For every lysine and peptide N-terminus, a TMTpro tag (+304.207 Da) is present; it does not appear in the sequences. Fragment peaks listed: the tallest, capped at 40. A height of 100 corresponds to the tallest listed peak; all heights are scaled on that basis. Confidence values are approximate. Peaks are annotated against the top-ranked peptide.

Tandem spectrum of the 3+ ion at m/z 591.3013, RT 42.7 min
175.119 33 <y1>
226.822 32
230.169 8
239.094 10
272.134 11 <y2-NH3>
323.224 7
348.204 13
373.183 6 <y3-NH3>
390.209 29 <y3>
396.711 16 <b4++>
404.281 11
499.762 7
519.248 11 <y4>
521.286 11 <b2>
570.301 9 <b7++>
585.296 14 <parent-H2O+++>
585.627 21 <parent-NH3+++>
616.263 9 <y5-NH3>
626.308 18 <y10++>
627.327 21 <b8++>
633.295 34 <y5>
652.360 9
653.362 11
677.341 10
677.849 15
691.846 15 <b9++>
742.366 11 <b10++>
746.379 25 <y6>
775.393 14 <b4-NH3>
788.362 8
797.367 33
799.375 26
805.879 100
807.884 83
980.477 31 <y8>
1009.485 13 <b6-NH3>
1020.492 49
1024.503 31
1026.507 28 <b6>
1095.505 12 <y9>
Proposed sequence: SERDSFLNETNR
Confidence: very strong
Modifications: only the fixed ones
Formula: C67[13C]7H119N21[15N]2O27
Calculated mass: 1770.8821 Da
Precursor error: -0.0 ppm
Intensity explained: 46%
Protein: GDP-perosamine synthase (Bd1679, Q6MMF4)
Position in protein: 323-334
Taxon: Bdellovibrio bacteriovorus
Stretches of unproven order: S1-E2, S5-F6

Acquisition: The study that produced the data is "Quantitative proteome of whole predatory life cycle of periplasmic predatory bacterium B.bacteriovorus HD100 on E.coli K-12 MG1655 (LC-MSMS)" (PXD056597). Biological source: Bdellovibrio bacteriovorus HD100. The sample: strain: HD100 and K-12 MG1655; material: cell pellet; genotype: wild type; medium: Ca/HEPES buffer. For digestion, trypsin was used. Analysis was carried out on Orbitrap Fusion Lumos.